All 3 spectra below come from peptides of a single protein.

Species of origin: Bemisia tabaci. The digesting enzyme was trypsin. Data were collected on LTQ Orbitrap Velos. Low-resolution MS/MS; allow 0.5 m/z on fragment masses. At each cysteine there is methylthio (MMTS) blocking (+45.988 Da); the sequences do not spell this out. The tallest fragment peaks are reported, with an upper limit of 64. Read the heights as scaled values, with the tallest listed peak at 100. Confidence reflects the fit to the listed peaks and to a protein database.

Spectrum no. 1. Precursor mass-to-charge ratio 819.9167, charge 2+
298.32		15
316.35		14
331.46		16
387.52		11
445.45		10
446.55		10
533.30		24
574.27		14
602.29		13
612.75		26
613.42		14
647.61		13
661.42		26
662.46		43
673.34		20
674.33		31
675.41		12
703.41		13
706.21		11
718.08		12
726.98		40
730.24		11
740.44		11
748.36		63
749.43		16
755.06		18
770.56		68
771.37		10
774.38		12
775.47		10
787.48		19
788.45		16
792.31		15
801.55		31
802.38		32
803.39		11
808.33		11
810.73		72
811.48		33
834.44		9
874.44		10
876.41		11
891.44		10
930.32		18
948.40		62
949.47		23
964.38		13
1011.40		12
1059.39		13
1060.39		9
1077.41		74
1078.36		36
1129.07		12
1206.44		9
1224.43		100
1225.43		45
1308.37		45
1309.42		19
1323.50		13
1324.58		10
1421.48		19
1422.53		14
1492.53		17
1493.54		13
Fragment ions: 533.30 y5; 661.42 y6 +K; 748.36 y7 +S; 948.40 y9 +EA; 1077.41 y10 +E; 1224.43 y11 +F; 612.75 y11++; 1323.50 y12 +V; 662.46 y12++; 726.98 y13++ +E; 770.56 y14++ +S; 891.44 b8; 1308.37 b12; 1421.48 b13 +I; 1492.53 b14 +A; 730.24 y7-H2O; 930.32 y9-H2O; 1059.39 y10-H2O; 1206.44 y11-H2O; 673.34 b6-H2O; 802.38 b7-H2O or y8-NH3; 810.73 prec-H2O++; 749.43 y7 M+1; 949.47 y9 M+1; 1060.39 y10-H2O M+1; 1078.36 y10 M+1; 1225.43 y11 M+1; 1309.42 b12 M+1; 1324.58 y12 M+1; 1422.53 b13 M+1; 1493.54 b14 M+1
Putative peptide: VSEVFEEASKSDIAK 99%

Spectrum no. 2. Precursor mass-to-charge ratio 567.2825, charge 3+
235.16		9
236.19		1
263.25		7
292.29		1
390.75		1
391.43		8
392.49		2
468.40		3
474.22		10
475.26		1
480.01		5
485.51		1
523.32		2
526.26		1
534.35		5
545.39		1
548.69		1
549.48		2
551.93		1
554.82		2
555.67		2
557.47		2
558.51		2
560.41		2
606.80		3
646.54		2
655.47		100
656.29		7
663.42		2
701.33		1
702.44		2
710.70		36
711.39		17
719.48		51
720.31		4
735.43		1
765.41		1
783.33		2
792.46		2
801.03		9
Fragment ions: 606.80 y11++; 655.47 y12++ +P; 719.48 y13++ +Q; 801.03 y14++ +Y; 263.25 b2 +VY; 391.43 b3 +Q; 646.54 y12-H2O++; 710.70 y13-H2O++; 474.22 y13-H2O+++; 235.16 a2; 392.49 b3 M+1
Putative peptide: VYQPNEDATGVELHK 99%

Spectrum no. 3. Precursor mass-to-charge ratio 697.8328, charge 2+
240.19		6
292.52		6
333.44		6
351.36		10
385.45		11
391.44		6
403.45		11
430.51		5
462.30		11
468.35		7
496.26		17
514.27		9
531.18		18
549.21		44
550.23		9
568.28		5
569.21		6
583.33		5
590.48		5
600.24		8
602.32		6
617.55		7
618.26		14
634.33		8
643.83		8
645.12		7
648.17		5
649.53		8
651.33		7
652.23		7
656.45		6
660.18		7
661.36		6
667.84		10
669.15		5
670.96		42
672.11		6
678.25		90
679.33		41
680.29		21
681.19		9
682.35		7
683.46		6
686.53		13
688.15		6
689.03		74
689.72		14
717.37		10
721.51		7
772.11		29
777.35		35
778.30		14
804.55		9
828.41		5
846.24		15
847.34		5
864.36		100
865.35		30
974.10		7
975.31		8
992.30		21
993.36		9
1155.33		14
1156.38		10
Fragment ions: 462.30 y4; 549.21 y5 +S; 678.25 y6 +E; 777.35 y7 +V; 864.36 y8 +S; 992.30 y9 +Q; 240.19 b2 +[Gln->pyro-Glu]-QK; 531.18 b4 +YQ; 618.26 b5 +S; 717.37 b6 +V; 660.18 y6-H2O; 975.31 y9-NH3; 514.27 b4-NH3; 600.24 b5-H2O; 828.41 b7-H2O; 689.03 prec-H2O++; 689.72 prec-NH3++; 550.23 y5 M+1; 679.33 y6 M+1; 778.30 y7 M+1; 865.35 y8 M+1; 993.36 y9 M+1
Putative peptide: [Gln->pyro-Glu]-QKYQSVESEASR 99%

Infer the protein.
Mitochondrial import inner membrane translocase subunit TIM44 (BEMITA_LOCUS12221, A0A9P0F9J2).

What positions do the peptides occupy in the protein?
QKYQSVESEASR (119-130), VSEVFEEASKSDIAK (146-160), VYQPNEDATGVELHK (235-249).

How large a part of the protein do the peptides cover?
The covered part amounts to 42 of 464 residues (9%).